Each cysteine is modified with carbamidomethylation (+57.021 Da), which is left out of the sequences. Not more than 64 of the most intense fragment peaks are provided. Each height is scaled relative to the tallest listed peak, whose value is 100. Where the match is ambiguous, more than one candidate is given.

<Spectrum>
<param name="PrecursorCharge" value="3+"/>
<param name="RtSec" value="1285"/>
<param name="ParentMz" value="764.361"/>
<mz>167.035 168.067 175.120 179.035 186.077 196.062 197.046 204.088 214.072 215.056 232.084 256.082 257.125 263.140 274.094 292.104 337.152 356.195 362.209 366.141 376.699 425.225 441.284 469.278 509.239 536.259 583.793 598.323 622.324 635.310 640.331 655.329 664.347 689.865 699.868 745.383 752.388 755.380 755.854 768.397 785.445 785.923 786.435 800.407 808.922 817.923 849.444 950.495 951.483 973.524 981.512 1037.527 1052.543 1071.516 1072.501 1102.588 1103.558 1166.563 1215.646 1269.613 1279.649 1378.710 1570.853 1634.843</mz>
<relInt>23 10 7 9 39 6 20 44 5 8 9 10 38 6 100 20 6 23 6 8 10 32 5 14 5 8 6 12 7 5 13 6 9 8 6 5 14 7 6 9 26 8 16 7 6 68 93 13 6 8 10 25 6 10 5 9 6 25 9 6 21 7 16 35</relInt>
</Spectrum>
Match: GAQVLESTPPPHVM[+15.9949]R with O-linked sugar of composition HexNAc1Hex1NeuAc1 (+656.228 Da); the site is not settled
Posterior probability: 90%
Ions assigned:
ox HexNAc-2H2O	168.067
y1	175.120
ox HexNAc-H2O	186.077
ox HexNAc	204.088
b3	257.125
ox NeuAc-H2O	274.094
ox NeuAc	292.104
b4	356.195
ox HexHexNAc	366.141
y6^2	376.699
y7^2	425.225
a5	441.284
b5	469.278
y10^2	583.793
b6	598.323
y11^2	640.331
y5	655.329
y12^2	689.865
y13-NH3^2	745.383
y6	752.388
b8-H2O	768.397
y7-CH4SO	785.445
Y0^2	817.923
y7	849.444
y8	950.495
y9-CH4SO	973.524
y9	1037.527
y10	1166.563
y11-CH4SO	1215.646
y11	1279.649
y12	1378.710
Y0	1634.843

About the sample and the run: The sample originates from Equus caballus. Recorded for this sample: material: airway mucus from bronchoalveolar lavage fluid; extract: Alcian Blue precipitated mucus pellet, FASP tryptic digest. Proteins were subjected to digestion with trypsin. Instrument and fragmentation method: Q Exactive HF, HCD.